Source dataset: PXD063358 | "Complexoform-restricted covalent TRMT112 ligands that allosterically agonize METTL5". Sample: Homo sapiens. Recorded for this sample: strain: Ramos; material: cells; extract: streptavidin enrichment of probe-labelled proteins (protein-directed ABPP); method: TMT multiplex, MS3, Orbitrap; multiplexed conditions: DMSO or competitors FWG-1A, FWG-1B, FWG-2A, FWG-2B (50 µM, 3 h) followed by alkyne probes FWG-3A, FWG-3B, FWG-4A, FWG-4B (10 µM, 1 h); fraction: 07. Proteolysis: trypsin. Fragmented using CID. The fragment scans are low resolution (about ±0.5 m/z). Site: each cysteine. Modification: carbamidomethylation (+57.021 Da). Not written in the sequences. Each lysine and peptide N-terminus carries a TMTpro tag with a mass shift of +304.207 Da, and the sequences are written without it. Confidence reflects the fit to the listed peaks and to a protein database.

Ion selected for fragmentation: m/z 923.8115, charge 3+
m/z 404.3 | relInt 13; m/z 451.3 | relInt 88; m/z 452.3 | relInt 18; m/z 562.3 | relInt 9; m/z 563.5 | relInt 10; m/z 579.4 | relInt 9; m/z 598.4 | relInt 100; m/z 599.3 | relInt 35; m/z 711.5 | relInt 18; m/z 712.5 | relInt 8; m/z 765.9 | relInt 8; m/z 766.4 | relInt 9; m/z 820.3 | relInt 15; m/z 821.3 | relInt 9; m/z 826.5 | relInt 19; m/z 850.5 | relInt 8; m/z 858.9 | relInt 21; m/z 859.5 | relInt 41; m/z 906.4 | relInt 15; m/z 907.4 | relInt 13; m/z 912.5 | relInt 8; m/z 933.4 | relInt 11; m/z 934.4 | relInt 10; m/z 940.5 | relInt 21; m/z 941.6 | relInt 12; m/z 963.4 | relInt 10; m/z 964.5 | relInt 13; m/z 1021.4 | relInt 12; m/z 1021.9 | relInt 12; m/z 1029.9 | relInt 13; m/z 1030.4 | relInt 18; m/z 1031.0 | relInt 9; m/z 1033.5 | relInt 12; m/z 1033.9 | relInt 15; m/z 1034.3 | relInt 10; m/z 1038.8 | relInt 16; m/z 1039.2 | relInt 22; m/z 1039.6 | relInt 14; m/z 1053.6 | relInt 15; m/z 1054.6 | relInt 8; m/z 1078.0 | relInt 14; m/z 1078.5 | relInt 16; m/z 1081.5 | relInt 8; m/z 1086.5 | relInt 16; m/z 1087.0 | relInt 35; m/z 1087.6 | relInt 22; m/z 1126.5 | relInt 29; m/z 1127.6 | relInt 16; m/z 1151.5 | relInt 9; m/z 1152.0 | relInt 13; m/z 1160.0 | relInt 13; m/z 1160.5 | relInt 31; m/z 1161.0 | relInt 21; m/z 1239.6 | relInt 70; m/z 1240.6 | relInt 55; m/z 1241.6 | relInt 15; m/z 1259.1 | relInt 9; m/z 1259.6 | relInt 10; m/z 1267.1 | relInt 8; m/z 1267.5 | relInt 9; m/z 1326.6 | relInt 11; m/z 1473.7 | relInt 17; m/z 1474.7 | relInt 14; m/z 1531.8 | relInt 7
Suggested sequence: VDTDGNGYISFNELNDLFK 99%
Modifications: only the fixed ones
Chemical formula: C112[13C]14H191N25[15N]4O40
Theoretical neutral mass: 2768.4154 Da
Bond coverage: 13 of 18
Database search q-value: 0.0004
Protein match: Plastin-2 (LCP1, P13796)
Taxon: Homo sapiens
Observed mass: 2768.413 Da
Stretches of unproven order: D2-N6, N12-E13
Assignments:
m/z 404.3 | relInt 13 | ion b1; m/z 451.3 | relInt 88 | ion y1; m/z 452.3 | relInt 18 | ion y1 isotope; m/z 562.3 | relInt 9 | ion none; m/z 563.5 | relInt 10 | ion none; m/z 579.4 | relInt 9 | ion none; m/z 598.4 | relInt 100 | ion y2; m/z 599.3 | relInt 35 | ion y2 isotope; m/z 711.5 | relInt 18 | ion y3; m/z 712.5 | relInt 8 | ion y3 isotope; m/z 765.9 | relInt 8 | ion none; m/z 766.4 | relInt 9 | ion y10^2+; m/z 820.3 | relInt 15 | ion none; m/z 821.3 | relInt 9 | ion none; m/z 826.5 | relInt 19 | ion y4; m/z 850.5 | relInt 8 | ion none; m/z 858.9 | relInt 21 | ion b13^2+; m/z 859.5 | relInt 41 | ion none; m/z 906.4 | relInt 15 | ion b6; m/z 907.4 | relInt 13 | ion none; m/z 912.5 | relInt 8 | ion none; m/z 933.4 | relInt 11 | ion none; m/z 934.4 | relInt 10 | ion none; m/z 940.5 | relInt 21 | ion y5; m/z 941.6 | relInt 12 | ion y5 isotope; m/z 963.4 | relInt 10 | ion b7; m/z 964.5 | relInt 13 | ion none; m/z 1021.4 | relInt 12 | ion none; m/z 1021.9 | relInt 12 | ion none; m/z 1029.9 | relInt 13 | ion none; m/z 1030.4 | relInt 18 | ion b16^2+; m/z 1031.0 | relInt 9 | ion none; m/z 1033.5 | relInt 12 | ion none; m/z 1033.9 | relInt 15 | ion none; m/z 1034.3 | relInt 10 | ion none; m/z 1038.8 | relInt 16 | ion none; m/z 1039.2 | relInt 22 | ion none; m/z 1039.6 | relInt 14 | ion none; m/z 1053.6 | relInt 15 | ion y6; m/z 1054.6 | relInt 8 | ion y6 isotope; m/z 1078.0 | relInt 14 | ion none; m/z 1078.5 | relInt 16 | ion none; m/z 1081.5 | relInt 8 | ion none; m/z 1086.5 | relInt 16 | ion none; m/z 1087.0 | relInt 35 | ion b17^2+; m/z 1087.6 | relInt 22 | ion none; m/z 1126.5 | relInt 29 | ion b8; m/z 1127.6 | relInt 16 | ion b8 isotope; m/z 1151.5 | relInt 9 | ion none; m/z 1152.0 | relInt 13 | ion none; m/z 1160.0 | relInt 13 | ion none; m/z 1160.5 | relInt 31 | ion b18^2+; m/z 1161.0 | relInt 21 | ion none; m/z 1239.6 | relInt 70 | ion b9; m/z 1240.6 | relInt 55 | ion b9 isotope; m/z 1241.6 | relInt 15 | ion none; m/z 1259.1 | relInt 9 | ion none; m/z 1259.6 | relInt 10 | ion none; m/z 1267.1 | relInt 8 | ion none; m/z 1267.5 | relInt 9 | ion none; m/z 1326.6 | relInt 11 | ion b10; m/z 1473.7 | relInt 17 | ion b11; m/z 1474.7 | relInt 14 | ion b11 isotope; m/z 1531.8 | relInt 7 | ion none